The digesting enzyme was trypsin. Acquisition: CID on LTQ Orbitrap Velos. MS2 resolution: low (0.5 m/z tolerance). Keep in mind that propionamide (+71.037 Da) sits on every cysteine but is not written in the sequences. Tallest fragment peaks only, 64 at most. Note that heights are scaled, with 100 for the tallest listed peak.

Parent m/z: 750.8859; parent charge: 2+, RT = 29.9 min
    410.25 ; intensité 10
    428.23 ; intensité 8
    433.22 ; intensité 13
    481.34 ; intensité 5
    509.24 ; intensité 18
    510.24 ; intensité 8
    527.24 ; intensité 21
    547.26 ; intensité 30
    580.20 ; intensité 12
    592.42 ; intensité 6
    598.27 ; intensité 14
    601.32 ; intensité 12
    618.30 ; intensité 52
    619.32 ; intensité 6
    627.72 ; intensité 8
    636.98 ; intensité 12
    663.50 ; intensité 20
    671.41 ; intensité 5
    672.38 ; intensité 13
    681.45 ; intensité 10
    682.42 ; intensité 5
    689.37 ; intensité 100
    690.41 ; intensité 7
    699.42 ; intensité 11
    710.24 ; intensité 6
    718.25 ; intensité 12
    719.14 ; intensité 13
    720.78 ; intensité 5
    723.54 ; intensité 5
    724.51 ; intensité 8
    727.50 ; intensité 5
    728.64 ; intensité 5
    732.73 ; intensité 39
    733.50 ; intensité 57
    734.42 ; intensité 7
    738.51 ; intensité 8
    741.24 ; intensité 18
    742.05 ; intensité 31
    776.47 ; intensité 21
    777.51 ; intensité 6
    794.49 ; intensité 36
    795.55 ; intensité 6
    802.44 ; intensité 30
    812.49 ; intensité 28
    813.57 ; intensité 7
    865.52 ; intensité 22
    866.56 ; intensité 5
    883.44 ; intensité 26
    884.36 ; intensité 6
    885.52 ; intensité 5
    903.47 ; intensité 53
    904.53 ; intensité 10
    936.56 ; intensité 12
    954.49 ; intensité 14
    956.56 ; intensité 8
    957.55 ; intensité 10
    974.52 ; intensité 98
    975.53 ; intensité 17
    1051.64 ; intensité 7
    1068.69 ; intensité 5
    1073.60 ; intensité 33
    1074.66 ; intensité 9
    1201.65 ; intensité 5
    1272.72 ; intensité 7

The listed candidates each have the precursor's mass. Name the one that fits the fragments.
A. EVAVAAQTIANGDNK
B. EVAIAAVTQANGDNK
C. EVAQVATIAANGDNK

Option C. Per candidate, the matched b and y ions number 10 for A, 11 for B and 20 for C.

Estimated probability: 99%
Peak assignments: y4+ at 433.22, y5+ at 547.26, y6+ at 618.30, y7+ at 689.37, y8+ at 802.44, y9+ at 903.47, y10+ at 974.52, y11+ at 1073.60, y12+ at 1201.65, y13+ at 1272.72, y13++ at 636.98, b4+ at 428.23, b5+ at 527.24, b6+ at 598.27, b7+ at 699.42, b8+ at 812.49, b9+ at 883.44, b10+ at 954.49, b11+ at 1068.69, y7-NH3+ at 672.38, y10-H2O+ at 956.56, y10-NH3+ at 957.55, b4-H2O+ at 410.25, b5-H2O+ at 509.24, b7-H2O+ at 681.45, b8-H2O+ at 794.49, b9-H2O+ at 865.52, b10-H2O+ at 936.56, b11-NH3+ at 1051.64, y6-NH3+ or y12++ at 601.32, parent-H2O++ at 742.05, y6+ isotope at 619.32, y7+ isotope at 690.41, b8+ isotope at 813.57, b9+ isotope at 884.36, y9+ isotope at 904.53, y10+ isotope at 975.53, y11+ isotope at 1074.66